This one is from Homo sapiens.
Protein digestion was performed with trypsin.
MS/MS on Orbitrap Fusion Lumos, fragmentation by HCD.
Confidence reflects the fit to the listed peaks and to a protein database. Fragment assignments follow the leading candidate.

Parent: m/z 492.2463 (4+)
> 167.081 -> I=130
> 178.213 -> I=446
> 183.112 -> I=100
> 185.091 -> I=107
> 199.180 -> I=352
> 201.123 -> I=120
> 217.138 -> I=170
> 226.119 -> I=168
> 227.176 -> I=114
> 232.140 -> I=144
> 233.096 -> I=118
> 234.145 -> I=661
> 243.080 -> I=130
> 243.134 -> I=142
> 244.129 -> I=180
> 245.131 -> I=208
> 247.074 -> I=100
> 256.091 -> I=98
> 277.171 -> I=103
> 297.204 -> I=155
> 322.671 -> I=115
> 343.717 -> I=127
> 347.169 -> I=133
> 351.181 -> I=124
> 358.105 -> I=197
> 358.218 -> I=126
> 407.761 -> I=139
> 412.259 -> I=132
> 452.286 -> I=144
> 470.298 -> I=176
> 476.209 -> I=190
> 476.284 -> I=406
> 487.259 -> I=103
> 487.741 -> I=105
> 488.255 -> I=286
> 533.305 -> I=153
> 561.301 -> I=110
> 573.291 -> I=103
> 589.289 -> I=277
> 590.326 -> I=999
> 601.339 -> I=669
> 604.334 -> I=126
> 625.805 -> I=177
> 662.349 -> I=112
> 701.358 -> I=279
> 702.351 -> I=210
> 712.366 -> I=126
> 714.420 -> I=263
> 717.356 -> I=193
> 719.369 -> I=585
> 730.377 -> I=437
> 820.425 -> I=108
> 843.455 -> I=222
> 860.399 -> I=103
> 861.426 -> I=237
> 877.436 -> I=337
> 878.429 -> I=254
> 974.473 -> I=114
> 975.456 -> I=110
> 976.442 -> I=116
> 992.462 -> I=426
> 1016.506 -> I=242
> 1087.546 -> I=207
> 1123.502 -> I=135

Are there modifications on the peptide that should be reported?
Yes. Modification entry: a diglycine remnant of ubiquitin on K14.

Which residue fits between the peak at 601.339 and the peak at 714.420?
Spacing 113.081 -> leucine or isoleucine (L/I), residue mass 113.084.

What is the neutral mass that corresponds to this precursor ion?
By the relation M = (m/z − 1.00728) × 4, M is 1964.956 Da.

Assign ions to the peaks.
y2 +SK = 234.145; y3 +K(+114.04) = 476.284; y4 +N = 590.326; y5 +E = 719.369; y6 +T = 820.425; y7 +G = 877.436; y8 +D = 992.462; y9 +M = 1123.502; b4 = 470.298; b5 +M = 601.339; b6 +I = 714.420; b7 +E = 843.455; y4-NH3 = 573.291; y5-H2O = 701.358; y5-NH3 = 702.351; y5-H2O++ = 351.181; y7-NH3 = 860.399; b4-H2O = 452.286; a2 = 201.123; p-H2O++++ = 487.741; internal LM-CO = 217.138; internal IE = 243.134; internal DK = 244.129; internal LM = 245.131; internal MD = 247.074; internal LMI = 358.218; internal LMIE = 487.259; internal DKLM = 488.255

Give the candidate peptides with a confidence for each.
#1 IDKLMIEMDGTENK(+114.04)SK (prob. 0.99)

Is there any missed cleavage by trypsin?
1, C-terminal to K3.

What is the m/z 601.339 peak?
The peak at m/z 601.339 is the ion b5, which here means the first 5 residues (IDKLM), charge 1+.

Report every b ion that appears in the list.
b4, b5, b6 and b7.